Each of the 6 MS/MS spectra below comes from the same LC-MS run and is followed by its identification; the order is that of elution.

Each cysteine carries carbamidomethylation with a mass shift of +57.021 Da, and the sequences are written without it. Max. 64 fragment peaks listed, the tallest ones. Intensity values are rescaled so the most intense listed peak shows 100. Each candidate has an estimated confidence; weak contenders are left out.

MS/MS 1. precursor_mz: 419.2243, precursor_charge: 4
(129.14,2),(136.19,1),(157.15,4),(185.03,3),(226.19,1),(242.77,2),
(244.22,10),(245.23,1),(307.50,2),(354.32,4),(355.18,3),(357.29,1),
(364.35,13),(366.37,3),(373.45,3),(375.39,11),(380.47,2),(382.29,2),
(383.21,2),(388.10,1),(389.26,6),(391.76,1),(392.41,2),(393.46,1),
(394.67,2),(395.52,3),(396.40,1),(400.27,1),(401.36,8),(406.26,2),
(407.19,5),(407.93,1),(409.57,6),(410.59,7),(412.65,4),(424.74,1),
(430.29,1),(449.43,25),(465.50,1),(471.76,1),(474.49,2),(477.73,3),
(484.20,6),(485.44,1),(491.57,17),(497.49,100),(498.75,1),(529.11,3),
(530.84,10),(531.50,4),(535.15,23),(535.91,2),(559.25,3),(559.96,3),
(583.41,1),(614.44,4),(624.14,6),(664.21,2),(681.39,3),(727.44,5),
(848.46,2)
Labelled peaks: 244.22 (y2), 727.44 (y6), 364.35 (y6 2+), 449.43 (y8 2+), 530.84 (y9 2+), 559.25 (y10 2+), 624.14 (y11 2+), 681.39 (y12 2+), 497.49 (y13 3+), 535.15 (y14 3+), 185.03 (b2), 614.44 (b6), 389.26 (b7 2+), 491.57 (y13-H2O 3+)
Ranked matches: {"ALKDEGYAVPEKEPK": 0.99}

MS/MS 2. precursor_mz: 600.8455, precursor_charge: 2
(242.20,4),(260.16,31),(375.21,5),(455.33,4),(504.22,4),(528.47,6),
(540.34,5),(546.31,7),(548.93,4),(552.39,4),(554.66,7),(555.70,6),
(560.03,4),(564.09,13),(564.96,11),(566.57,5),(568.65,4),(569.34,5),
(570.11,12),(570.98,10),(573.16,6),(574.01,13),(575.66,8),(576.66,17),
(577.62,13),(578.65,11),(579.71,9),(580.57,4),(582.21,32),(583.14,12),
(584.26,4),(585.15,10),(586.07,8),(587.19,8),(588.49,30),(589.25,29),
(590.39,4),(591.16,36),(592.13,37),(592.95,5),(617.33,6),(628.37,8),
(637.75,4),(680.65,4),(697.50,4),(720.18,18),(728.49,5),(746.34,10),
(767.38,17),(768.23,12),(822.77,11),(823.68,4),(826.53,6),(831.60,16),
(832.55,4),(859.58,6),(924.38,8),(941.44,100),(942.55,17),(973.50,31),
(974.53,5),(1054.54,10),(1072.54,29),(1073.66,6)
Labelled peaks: 260.16 (y2), 375.21 (y3), 504.22 (y4), 617.33 (y5), 746.34 (y6), 859.58 (y7), 973.50 (y8), 1072.54 (y9), 455.33 (b4), 584.26 (b5), 697.50 (b6), 826.53 (b7), 941.44 (b8), 1054.54 (b9), 242.20 (y2-H2O), 924.38 (b8-NH3), 592.13 (parent-H2O 2+), 942.55 (b8 iso1), 974.53 (y8 iso1), 1073.66 (y9 iso1)
Ranked matches: {"KVNIELEDLK": 0.99}

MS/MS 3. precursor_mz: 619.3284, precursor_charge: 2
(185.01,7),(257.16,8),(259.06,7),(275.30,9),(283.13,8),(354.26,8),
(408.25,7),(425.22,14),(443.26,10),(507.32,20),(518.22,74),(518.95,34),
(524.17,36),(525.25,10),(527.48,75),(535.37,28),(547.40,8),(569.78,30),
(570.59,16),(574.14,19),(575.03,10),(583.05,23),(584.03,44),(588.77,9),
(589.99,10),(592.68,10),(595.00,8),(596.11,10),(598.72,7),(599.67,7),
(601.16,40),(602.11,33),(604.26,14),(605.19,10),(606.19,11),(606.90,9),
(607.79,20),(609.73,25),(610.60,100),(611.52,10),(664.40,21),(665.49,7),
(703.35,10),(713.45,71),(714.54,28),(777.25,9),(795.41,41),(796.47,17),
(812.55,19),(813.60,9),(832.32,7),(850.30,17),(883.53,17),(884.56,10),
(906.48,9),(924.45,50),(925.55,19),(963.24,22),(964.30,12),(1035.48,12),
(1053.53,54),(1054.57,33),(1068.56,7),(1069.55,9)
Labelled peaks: 275.30 (y2), 535.37 (y4), 664.40 (y5), 795.41 (y6), 924.45 (y7), 1053.53 (y8), 527.48 (y8 2+), 584.03 (y9 2+), 185.01 (b2), 443.26 (b4), 574.14 (b5), 703.35 (b6), 850.30 (b7), 257.16 (y2-H2O), 906.48 (y7-H2O), 1035.48 (y8-H2O), 425.22 (b4-H2O), 832.32 (b7-H2O), 610.60 (parent-H2O 2+), 665.49 (y5 iso1), 796.47 (y6 iso1), 925.55 (y7 iso1), 1054.57 (y8 iso1)
Ranked matches: {"ALEEMEFIKK": 0.99}

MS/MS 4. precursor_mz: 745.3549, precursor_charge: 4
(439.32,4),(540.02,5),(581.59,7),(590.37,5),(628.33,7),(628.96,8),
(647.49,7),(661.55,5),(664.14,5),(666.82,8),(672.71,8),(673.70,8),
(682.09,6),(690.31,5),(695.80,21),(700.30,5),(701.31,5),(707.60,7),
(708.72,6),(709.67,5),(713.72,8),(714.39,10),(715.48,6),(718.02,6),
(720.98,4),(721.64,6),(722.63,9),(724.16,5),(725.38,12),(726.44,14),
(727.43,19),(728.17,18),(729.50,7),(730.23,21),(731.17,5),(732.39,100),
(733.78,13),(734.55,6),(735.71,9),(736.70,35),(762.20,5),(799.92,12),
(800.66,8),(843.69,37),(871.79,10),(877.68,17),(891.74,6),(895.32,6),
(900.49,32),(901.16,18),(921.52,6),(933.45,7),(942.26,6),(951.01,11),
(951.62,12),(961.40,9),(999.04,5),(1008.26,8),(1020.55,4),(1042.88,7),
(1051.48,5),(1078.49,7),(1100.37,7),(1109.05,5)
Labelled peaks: 961.40 (y8), 799.92 (y14 2+), 843.69 (y15 2+), 900.49 (y16 2+), 951.01 (y17 2+), 1051.48 (y19 2+), 1109.05 (y20 2+), 1078.49 (b10), 877.68 (y24 3+ or b8)
Ranked matches: {"YGKPNTTDSNTNSNASDHIQELTTELK": 0.90}

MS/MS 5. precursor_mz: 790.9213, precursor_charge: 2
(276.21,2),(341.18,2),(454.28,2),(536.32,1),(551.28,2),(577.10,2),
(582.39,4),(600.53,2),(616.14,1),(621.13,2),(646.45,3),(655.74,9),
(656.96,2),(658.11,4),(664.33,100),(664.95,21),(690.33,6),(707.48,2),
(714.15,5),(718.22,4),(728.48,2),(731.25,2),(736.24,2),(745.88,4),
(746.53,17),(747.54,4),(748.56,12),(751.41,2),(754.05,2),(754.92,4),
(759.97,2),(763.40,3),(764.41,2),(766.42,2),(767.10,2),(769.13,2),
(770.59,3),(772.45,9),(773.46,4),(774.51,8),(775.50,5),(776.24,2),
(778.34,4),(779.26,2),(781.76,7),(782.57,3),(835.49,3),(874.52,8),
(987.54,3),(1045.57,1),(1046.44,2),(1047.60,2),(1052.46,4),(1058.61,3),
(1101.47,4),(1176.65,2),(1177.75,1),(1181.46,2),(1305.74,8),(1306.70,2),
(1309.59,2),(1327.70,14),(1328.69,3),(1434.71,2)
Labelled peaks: 276.21 (y2), 746.53 (y6), 874.52 (y7), 987.54 (y8), 1101.47 (y9), 551.28 (y9 2+), 1327.70 (y11), 664.33 (y11 2+), 714.15 (y12 2+), 835.49 (b8), 1176.65 (b11), 1305.74 (b12), 728.48 (y6-H2O), 690.33 (b7-NH3), 655.74 (y11-H2O 2+ or y11-NH3 2+), 747.54 (y6 iso1), 1177.75 (b11 iso1), 1306.70 (b12 iso1), 1328.69 (y11 iso1)
Ranked matches: {"GPVPENLKPLMEEK": 0.99}

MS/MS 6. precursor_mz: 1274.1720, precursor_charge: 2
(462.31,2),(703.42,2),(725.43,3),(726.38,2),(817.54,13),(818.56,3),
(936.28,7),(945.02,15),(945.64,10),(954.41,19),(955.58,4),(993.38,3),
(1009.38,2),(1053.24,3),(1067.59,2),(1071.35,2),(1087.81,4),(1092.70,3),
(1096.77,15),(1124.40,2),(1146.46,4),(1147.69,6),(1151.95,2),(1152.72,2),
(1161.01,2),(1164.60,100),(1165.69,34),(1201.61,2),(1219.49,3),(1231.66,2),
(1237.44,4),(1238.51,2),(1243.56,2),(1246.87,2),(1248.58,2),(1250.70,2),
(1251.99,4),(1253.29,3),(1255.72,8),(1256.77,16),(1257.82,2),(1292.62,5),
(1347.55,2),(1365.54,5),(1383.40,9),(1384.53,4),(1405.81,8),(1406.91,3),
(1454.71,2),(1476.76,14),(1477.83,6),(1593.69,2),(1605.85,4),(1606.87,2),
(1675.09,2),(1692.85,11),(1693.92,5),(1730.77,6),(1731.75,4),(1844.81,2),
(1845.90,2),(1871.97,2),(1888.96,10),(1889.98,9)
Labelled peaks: 462.31 (y4), 817.54 (y7), 954.41 (y8), 1067.59 (y9), 1164.60 (y10), 1292.62 (y11), 1405.81 (y12), 1476.76 (y13), 1605.85 (y14), 1692.85 (y15), 1888.96 (y17), 945.02 (y17 2+), 1053.24 (y19 2+), 1096.77 (y20 2+), 1161.01 (y21 2+), 1255.72 (b12), 1593.69 (b15), 1730.77 (b16), 1844.81 (b17), 1147.69 (y10-NH3), 1871.97 (y17-NH3), 1124.40 (b11-H2O), 1237.44 (b12-H2O), 1365.54 (b13-H2O), 818.56 (y7 iso1), 955.58 (y8 iso1), 1165.69 (y10 iso1), 1238.51 (b12-H2O iso1), 1406.91 (y12 iso1), 1477.83 (y13 iso1), 1606.87 (y14 iso1), 1693.92 (y15 iso1), 1731.75 (b16 iso1), 1845.90 (b17 iso1), 1889.98 (y17 iso1)
Ranked matches: {"LLESSEPVSEALQPIHNQLSTVR": 0.99}

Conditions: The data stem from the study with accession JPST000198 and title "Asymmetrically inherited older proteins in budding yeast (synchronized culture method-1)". The sample was prepared from Saccharomyces cerevisiae. Sample details: material: daughter cells; treatment: alpha-factor synchronization; time: one cell cycle after G1 release; fraction: fraction 6. Digestion of the proteins employed trypsin. The instrument in this experiment was LTQ Orbitrap. Fragment tolerance: 0.5 m/z.